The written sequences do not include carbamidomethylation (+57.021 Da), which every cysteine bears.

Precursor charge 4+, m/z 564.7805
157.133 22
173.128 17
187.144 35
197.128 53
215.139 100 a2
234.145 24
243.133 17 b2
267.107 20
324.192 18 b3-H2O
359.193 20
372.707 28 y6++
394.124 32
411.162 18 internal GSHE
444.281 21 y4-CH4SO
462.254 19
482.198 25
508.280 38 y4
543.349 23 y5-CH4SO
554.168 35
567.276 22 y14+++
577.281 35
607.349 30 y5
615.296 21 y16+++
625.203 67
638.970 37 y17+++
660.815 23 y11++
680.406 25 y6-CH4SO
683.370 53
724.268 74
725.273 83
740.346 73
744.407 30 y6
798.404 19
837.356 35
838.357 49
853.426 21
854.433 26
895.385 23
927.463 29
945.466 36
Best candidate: EIVAGSHELGQDFEHVTM(ox)LK
Conf.: highly likely
PTMs: oxidation on M18
Precursor mass error: +1.6 ppm
Backbone bonds with an ion: 8 of 19
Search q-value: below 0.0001
Source protein: Spectrin beta chain (MEDL_33066, A0A8S3SNE2)
Residues: 1636-1655
Observed mass: 2255.093 Da
Order not fixed by the main ion series: E1-I2, G5-S6, H7-L9, G10-E14, T17-K20
Probably co-isolated: DNGMHAVIIYDDLSK (3+, m/z 564.28): y2 234.15, y4 462.25, y5 577.28, y6 740.35, y7 853.43

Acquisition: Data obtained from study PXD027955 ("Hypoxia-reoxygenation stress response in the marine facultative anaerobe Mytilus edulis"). The sample was prepared from Mytilus edulis. Conditions of this sample: material: digestive gland mitochondria; extract: phosphoprotein enrichment; treatment: hypoxia-reoxygenation (10 min anoxia, 15 min reoxygenation). Proteins were digested with trypsin. The mass spectrometer used for acquisition was Q Exactive.